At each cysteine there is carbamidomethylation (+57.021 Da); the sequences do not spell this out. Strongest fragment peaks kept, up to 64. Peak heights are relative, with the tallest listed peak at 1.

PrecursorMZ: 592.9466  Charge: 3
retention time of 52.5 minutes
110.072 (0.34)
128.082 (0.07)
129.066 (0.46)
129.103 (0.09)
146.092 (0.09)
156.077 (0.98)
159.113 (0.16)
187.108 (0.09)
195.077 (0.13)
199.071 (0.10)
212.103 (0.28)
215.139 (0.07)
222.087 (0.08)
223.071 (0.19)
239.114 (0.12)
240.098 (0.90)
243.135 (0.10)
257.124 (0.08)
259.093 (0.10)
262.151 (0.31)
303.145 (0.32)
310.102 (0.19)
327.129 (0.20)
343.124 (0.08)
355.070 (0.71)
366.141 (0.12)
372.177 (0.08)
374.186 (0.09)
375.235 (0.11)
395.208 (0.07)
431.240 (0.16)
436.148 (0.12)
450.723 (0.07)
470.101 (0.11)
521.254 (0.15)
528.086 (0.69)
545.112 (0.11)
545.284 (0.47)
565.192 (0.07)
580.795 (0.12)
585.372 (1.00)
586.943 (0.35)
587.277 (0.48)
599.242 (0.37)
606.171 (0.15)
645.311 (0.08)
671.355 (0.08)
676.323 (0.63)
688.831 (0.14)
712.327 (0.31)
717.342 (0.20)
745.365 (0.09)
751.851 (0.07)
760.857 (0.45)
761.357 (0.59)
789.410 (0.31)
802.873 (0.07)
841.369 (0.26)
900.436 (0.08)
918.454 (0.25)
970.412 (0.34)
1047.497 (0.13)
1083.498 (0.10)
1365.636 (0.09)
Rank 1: QQSGSELEELMNKFH (0.99)
PTMs: none
Monoisotopic mass: 1775.8148 Da
Source protein: Epidermal growth factor receptor kinase substrate 8-like protein 2 (EPS8L2, Q9H6S3)
Location: 691-705
Taxon: Homo sapiens
Neutral mass: 1775.818 Da
Stretches of unproven order: none
Ions assigned:
imm. H: 110.07
y(1): 156.08
int. EL-CO: 215.14
b(2)-H2O: 239.11
b(2)-NH3: 240.10
int. EL: 243.14
b(2): 257.12
int. EE: 259.09
y(2): 303.15
b(3)-NH3: 327.13
int. ELE: 372.18
int. MNK: 374.19
y(6)^2: 395.21
y(3): 431.24
y(7)-H2O^2: 450.72
int. MNKF: 521.25
y(4): 545.28
y(9)^2: 580.80
p-H2O^3: 586.94
p-NH3^3: 587.28
b(6)-H2O: 599.24
y(10)^2: 645.31
y(5): 676.32
y(11)^2: 688.83
b(7)-H2O: 712.33
y(12)^2: 717.34
y(13)-H2O^2: 751.85
y(13)^2: 760.86
y(13)^2 13C: 761.36
y(6): 789.41
b(14)-NH3^2: 802.87
b(8)-H2O: 841.37
y(7)-H2O: 900.44
y(7): 918.45
b(9)-H2O: 970.41
y(8): 1047.50
b(10)-H2O: 1083.50

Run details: Organism of origin: Homo sapiens. The fragments were produced by HCD.